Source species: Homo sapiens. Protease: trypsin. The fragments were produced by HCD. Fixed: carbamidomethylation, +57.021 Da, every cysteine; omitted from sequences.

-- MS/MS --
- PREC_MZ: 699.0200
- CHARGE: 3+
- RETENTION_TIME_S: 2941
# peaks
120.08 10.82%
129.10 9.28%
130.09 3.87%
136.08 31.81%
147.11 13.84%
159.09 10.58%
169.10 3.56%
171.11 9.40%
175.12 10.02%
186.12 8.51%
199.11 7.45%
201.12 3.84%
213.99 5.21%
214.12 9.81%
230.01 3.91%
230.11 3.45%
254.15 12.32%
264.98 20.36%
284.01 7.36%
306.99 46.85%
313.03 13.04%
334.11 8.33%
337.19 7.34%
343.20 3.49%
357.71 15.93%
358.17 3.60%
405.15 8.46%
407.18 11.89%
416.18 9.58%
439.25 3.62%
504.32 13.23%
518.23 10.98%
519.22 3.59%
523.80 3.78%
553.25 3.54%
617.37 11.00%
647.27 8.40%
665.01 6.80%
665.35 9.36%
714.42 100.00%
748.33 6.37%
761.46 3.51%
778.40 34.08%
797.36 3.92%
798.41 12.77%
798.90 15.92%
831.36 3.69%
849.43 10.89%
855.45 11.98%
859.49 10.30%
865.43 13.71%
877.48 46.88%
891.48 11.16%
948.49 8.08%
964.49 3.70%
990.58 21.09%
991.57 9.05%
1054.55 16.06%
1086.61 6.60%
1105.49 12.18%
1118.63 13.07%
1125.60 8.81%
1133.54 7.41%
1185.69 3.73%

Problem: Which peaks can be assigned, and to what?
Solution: 175.12 -> y1, 617.37 -> y5, 714.42 -> y6, 357.71 -> y6^2, 877.48 -> y7, 439.25 -> y7^2, 1118.63 -> y9, 334.11 -> b3, 405.15 -> b4, 518.23 -> b5, 647.27 -> b6, 748.33 -> b7, 1105.49 -> b10, 831.36 -> b8-H2O, 358.17 -> internal TQQ, 136.08 -> Y immonium

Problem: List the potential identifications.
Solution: M(ox)GEAIETTQQLYPSLLER, secure